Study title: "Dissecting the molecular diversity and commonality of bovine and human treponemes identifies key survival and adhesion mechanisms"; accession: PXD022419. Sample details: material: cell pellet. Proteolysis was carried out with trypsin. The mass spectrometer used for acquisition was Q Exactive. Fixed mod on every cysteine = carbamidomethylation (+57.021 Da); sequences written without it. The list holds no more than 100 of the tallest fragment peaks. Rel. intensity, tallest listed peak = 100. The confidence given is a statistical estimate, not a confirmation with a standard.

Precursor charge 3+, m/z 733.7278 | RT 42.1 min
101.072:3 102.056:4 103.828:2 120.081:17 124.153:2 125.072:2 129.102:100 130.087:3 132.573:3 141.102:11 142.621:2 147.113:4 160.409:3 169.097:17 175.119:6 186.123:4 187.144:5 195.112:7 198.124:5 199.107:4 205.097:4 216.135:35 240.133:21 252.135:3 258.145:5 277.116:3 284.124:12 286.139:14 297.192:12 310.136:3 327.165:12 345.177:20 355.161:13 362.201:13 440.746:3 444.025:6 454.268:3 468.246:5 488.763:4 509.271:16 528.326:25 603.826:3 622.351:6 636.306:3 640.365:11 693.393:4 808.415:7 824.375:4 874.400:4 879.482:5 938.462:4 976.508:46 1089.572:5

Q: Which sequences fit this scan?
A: {"SKEPAAPAKETLPADAIFSQK": "firm, 99%"}

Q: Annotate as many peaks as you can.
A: 101.072 [immonium Q] | 102.056 [immonium E] | 120.081 [immonium F] | 129.102 [y1-H2O+] | 130.087 [y1-NH3+] | 147.113 [y1+] | 198.124 [b2-H2O+] | 199.107 [b2-NH3+] | 216.135 [b2+] | 240.133 [int(PAA)] | 258.145 [y2-NH3+] | 284.124 [int(PAD)] | 297.192 [int(PAK)] | 327.165 [b3-H2O+] | 345.177 [b3+] | 355.161 [int(PADA)] | 362.201 [y3+] | 440.746 [b9++] | 468.246 [int(PADAI)] | 488.763 [y9++] | 509.271 [y4+] | 603.826 [b12-NH3++] | 622.351 [y5+] | 640.365 [int(PAKETL)] | 693.393 [y6+] | 808.415 [y7+] | 879.482 [y17++] | 976.508 [y9+]